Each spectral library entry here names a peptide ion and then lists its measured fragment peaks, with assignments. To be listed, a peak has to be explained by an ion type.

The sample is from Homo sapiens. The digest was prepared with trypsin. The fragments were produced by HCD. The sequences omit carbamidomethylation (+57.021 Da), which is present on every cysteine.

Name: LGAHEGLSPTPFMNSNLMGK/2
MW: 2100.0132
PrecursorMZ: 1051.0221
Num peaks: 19
110.072 164 immonium H
147.114 108 y1
204.135 288 y2
267.108 133 int HE
335.175 526 y3
351.212 264 a4
379.209 452 b4
508.253 542 b5
565.276 514 b6
650.360 204 a7
678.357 937 b7
747.382 190 b8-H2O
763.373 279 y7
765.388 999 b8
963.494 466 b10
1042.506 250 precursor-NH3++
1138.531 641 y10
1336.641 892 y12
1423.675 639 y13
Conf.: 90%

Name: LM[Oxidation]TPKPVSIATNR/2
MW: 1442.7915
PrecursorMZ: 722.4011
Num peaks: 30
171.113 15 int TP-CO
175.118 23 y1
197.129 80 b2-CH4SO
199.107 12 int TP
226.154 320 int PK
261.126 178 b2
298.175 63 b3-CH4SO
309.191 79 int TPK-H2O
327.202 106 int TPK
344.165 13 b3-H2O
362.174 155 b3
390.210 16 y3
420.243 12 y8-H2O++
429.245 68 y8++
461.247 62 y4
493.290 49 y9++
541.818 232 y10++
583.336 94 y11-H2O++
592.342 252 y11++
656.853 14 y12-H2O++
661.361 121 y6
665.861 71 y12++
690.402 793 precursor-CH4SO++
713.397 279 precursor-H2O++
839.478 14 y8-H2O
840.458 15 y8-NH3
857.481 999 y8
985.588 75 y9
1082.629 572 y10
1183.671 199 y11
Conf.: 99%

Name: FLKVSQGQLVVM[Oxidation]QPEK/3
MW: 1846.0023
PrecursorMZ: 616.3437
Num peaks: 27
120.082 575 immonium F
129.103 504 y1-H2O
130.087 48 y1-NH3
147.113 95 y1
186.088 160 int QG
227.103 220 int PE
233.166 513 a2
242.188 50 int LK
258.146 62 y2-H2O
261.160 98 b2
276.102 51 int M[Oxidation]Q
355.201 66 y3-H2O
373.209 818 y3
375.168 60 int VM[Oxidation]Q
483.258 202 y4-H2O
484.245 180 y4-NH3
488.323 149 b4
575.359 49 b5
584.307 189 y5-CH4SO
648.304 412 y5
683.375 406 y6-CH4SO
703.418 61 b6
747.373 999 y6
782.441 276 y7-CH4SO
846.447 551 y7
888.498 258 b8
1001.584 76 b9
Conf.: 99%